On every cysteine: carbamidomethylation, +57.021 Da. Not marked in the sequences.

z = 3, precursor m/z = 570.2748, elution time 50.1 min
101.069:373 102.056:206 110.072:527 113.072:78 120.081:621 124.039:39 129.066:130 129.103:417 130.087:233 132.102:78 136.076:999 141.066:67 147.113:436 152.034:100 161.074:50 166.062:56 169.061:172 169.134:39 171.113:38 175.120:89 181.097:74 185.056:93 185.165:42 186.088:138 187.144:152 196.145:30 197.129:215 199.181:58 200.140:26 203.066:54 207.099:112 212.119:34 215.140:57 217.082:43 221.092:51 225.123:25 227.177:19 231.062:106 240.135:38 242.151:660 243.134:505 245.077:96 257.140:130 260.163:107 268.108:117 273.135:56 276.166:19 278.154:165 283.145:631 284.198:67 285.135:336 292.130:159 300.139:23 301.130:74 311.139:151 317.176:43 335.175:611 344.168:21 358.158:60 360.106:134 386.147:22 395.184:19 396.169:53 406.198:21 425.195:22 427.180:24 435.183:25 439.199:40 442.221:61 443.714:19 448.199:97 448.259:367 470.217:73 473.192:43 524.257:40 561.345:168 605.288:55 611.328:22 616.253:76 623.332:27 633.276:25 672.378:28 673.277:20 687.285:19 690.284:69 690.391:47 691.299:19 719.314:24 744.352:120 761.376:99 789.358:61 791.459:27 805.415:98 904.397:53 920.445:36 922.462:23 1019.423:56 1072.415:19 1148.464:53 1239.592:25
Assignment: GQFHYGVDDELIGMK
Confidence: 99%
Competing matches: none
Modified residues: none
Formula: C76H113N19O24S
Monoisotopic mass: 1707.7927 Da
Matched intensity: 62%
Bond coverage: 11 of 14
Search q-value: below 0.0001
Protein match: Trigger factor (tig, A0AA87TGH7)
Precursor neutral mass: 1707.803 Da
Fragment assignments:
| m/z | ion |
|---|---|
| 102.056 | imm E |
| 110.072 | imm H |
| 120.081 | imm F |
| 129.103 | y1-H2O |
| 130.087 | y1-NH3 |
| 136.076 | imm Y |
| 147.113 | y1 |
| 169.061 | b2-NH3 |
| 171.113 | int IG |
| 186.088 | b2 |
| 199.181 | int LI-CO |
| 203.066 | int DD-CO |
| 215.140 | int EL-CO |
| 217.082 | int DE-CO |
| 221.092 | int YG |
| 225.123 | int EL-H2O |
| 227.177 | int LI |
| 231.062 | int DD |
| 243.134 | int EL |
| 245.077 | int DE |
| 257.140 | int FH-CO |
| 273.135 | int HY-CO |
| 278.154 | y2 |
| 284.198 | int LIG |
| 285.135 | int FH |
| 301.130 | int HY |
| 335.175 | y3 |
| 360.106 | int DDE |
| 395.184 | b7^2 |
| 442.221 | a4 |
| 448.199 | int FHY |
| 448.259 | y4 |
| 470.217 | b4 |
| 473.192 | int DDEL |
| 561.345 | y5 |
| 605.288 | a5 |
| 616.253 | b5-NH3 |
| 633.276 | b5 |
| 672.378 | y6-H2O |
| 673.277 | b6-NH3 |
| 690.391 | y6 |
| 805.415 | y7 |
| 904.397 | b8 |
| 920.445 | y8 |
| 1019.423 | b9 |
| 1148.464 | b10 |
| 1239.592 | y11 |

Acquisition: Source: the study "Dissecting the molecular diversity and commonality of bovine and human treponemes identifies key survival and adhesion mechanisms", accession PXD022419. Sample conditions: material: cell pellet. The proteins had been digested by trypsin. Data acquired on Q Exactive.